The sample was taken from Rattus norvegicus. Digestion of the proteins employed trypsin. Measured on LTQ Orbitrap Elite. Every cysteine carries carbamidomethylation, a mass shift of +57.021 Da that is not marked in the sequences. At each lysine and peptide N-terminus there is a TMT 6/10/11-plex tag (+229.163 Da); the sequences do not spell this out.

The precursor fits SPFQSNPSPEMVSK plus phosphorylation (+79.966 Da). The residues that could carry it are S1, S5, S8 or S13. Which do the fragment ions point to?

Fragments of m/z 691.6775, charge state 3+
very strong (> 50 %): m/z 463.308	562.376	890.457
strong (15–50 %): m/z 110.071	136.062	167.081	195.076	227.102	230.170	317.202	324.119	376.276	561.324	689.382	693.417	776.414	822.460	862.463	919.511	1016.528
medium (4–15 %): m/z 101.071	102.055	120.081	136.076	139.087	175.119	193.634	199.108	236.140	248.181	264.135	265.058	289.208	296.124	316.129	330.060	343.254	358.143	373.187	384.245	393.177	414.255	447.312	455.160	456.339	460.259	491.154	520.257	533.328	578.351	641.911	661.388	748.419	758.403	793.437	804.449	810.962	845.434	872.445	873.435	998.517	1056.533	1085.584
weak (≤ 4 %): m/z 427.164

It is S8, and not S5, that fits b(5) at 776.414 and b(6) at 890.457. The fragment evidence, y(2) at 463.308, y(3) at 562.376 and y(4) at 693.417, agrees with S8 but not with S13. Checked against b(1) at 317.202, b(3) at 561.324 and b(6) at 890.457: S8 fits, no fit for S1. S8 is the modified position, so the peptide reads SPFQSNPS[+79.9663]PEMVSK.

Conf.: high
Assigned peaks:
101.071  imm. Q
102.055  imm. E
120.081  imm. F
199.108  int. PE-CO
227.102  int. PE
230.170  cleaved tag
265.058  int. PS[+79.9663]
289.208  a(1)
317.202  b(1)
358.143  int. PEM
373.187  int. PFQ
376.276  y(1)
414.255  b(2)
460.259  y(6)^2+
463.308  y(2)
491.154  int. PS[+79.9663]PE
533.328  a(3)
561.324  b(3)
562.376  y(3)
661.388  a(4)
689.382  b(4)
693.417  y(4)
748.419  a(5)
758.403  b(5)-H2O
776.414  b(5)
804.449  y(5)-H2O
822.460  y(5)
862.463  a(6)
872.445  b(6)-H2O
873.435  b(6)-NH3
890.457  b(6)
919.511  y(6)
1056.533  b(8)-H3PO4
1085.584  y(8)-H3PO4